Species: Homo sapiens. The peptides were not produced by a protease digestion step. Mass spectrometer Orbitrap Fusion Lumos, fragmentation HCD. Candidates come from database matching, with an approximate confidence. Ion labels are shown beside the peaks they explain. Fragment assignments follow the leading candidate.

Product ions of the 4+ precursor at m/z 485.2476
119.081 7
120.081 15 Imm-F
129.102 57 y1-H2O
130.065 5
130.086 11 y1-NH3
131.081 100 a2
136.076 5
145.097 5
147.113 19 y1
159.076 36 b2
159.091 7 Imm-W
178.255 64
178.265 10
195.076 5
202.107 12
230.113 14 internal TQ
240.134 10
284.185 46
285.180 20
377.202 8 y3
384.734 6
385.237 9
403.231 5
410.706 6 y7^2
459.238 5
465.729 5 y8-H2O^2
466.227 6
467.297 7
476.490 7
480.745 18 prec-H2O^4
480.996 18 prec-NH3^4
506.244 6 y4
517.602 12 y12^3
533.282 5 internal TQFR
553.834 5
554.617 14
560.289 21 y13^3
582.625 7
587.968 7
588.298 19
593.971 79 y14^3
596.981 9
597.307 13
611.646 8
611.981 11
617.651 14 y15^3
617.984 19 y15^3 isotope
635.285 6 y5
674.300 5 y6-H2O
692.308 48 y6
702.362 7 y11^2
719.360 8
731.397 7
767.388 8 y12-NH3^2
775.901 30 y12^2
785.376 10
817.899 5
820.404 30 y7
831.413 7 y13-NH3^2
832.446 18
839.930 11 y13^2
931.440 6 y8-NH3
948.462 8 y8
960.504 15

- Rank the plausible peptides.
  SATQFRWIQKGEETEK
Conf.: near certain

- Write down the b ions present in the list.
  b2.

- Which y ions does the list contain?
  y1, y3, y4, y5, y6, y7, y8, y11, y12, y13, y14 and y15.